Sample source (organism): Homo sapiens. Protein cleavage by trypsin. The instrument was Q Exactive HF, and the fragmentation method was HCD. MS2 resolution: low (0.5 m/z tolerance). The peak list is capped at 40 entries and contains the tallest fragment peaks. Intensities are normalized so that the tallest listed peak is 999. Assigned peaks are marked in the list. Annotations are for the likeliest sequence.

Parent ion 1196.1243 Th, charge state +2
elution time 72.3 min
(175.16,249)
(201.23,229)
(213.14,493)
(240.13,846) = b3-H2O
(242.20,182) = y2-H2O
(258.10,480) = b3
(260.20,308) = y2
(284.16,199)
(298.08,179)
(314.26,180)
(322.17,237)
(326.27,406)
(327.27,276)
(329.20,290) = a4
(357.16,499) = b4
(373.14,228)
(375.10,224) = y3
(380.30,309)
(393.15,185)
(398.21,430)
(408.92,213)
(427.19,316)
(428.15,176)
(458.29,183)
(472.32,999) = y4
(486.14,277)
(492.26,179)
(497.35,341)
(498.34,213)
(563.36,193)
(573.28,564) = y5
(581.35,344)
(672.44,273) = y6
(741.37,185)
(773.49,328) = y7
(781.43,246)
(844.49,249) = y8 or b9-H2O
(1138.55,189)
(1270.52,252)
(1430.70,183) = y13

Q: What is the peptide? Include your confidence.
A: GSLVISAYAVC(+57.02)PDITATVTPDLK
Match confidence: near certain

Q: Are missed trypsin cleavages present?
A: Missed cleavages: none.

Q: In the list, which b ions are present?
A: b3 and b4.

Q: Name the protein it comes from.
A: Phosphoribosylformylglycinamidine synthase (PFAS, O15067), residues 821 to 843.